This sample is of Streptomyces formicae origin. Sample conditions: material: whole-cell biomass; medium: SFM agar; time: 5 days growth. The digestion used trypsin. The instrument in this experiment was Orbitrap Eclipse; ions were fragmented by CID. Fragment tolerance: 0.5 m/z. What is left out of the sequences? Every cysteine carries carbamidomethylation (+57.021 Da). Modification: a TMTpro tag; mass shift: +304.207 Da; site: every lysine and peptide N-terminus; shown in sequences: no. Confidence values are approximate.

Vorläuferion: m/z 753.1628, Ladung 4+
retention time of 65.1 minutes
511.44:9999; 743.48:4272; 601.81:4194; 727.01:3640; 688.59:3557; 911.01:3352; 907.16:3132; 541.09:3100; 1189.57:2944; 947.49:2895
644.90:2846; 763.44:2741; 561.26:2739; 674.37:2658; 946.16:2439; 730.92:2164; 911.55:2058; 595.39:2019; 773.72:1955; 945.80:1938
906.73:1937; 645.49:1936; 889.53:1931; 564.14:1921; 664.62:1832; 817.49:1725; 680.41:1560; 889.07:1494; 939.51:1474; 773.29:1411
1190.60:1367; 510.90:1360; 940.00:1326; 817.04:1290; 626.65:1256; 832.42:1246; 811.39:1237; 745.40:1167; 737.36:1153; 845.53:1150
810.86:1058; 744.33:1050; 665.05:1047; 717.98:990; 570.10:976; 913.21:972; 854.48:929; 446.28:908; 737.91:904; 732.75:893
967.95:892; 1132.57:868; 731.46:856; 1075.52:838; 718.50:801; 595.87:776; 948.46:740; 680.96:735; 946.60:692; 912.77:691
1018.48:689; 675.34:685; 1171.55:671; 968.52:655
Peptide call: NAVKPAVANM[+15.9949]SLGGGADSALDTAVR
Chance of being right: 0.99
PTMs: oxidation on M10 | Molecular formula: C115[13C]14H219N33[15N]4O42S | Theoretical neutral mass: 3008.6210 Da | Precursor error: +0.4 ppm | Backbone bonds with an ion: 14 of 24 | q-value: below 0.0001 | Protein match: Alkaline serine exoprotease A (KY5_5185, A0A291QFG7) | Position in protein: 246-270 | Protein's organism: Streptomyces formicae | Stretches of unproven order: N1-K4, P5-V7, N9-S11, T22-R25
Peaks accounted for: 446.28 y4+, 511.44 b4++, 561.26 y5+, 595.39 y13++ or b6++, 644.90 b7++, 674.37 y6+, 675.34 y6+ M+1, 680.41 b8++, 745.40 y7+, 832.42 y8+, 854.48 b11++, 911.01 y19++ or b12++, 939.51 b13++, 947.49 y9+, 948.46 y9+ M+1, 967.95 b14++, 1018.48 y10+, 1075.52 y11+, 1132.57 y12+, 1171.55 y13-H2O+, 1189.57 y13+, 1190.60 y13+ M+1